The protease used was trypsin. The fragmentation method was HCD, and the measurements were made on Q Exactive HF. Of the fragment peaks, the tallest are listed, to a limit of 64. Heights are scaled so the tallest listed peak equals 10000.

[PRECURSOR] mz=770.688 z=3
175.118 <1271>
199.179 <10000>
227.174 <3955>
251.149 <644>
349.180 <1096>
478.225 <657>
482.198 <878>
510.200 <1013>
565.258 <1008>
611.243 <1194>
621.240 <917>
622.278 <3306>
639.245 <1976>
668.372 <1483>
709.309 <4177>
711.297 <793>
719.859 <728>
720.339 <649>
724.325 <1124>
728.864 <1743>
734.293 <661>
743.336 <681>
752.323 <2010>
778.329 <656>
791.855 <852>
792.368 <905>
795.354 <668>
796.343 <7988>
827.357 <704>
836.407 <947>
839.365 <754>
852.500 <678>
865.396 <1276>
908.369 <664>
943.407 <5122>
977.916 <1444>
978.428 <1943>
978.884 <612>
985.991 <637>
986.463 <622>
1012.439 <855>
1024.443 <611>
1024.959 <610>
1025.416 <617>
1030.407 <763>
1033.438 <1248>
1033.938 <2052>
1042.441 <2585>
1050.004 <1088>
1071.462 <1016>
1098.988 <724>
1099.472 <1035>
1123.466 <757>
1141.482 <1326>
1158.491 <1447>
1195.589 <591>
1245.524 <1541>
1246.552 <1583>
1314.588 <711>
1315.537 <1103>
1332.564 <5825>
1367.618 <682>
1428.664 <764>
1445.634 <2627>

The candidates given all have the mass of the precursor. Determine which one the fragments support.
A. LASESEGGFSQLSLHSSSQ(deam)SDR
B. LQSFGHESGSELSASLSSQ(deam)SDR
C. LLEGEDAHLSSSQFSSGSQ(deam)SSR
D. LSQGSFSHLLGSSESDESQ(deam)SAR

Answer: C

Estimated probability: 0.98
Explained peaks:
175.12	y1
199.18	a2
227.17	b2
251.15	internal HL
349.18	y3
478.23	y4
565.26	y5
622.28	y6
709.31	y7
778.33	y8-H2O
791.86	y15²⁺
792.37	b15-H2O²⁺
796.34	y8
865.40	b8
943.41	y9
977.92	y19²⁺
1024.96	b20²⁺
1033.44	y20-H2O²⁺
1033.94	y20-NH3²⁺
1042.44	y20²⁺
1071.46	y10
1098.99	y21²⁺
1141.48	y11-NH3
1158.49	y11
1245.52	y12
1315.54	y13-NH3
1332.56	y13
1367.62	b13
1445.63	y14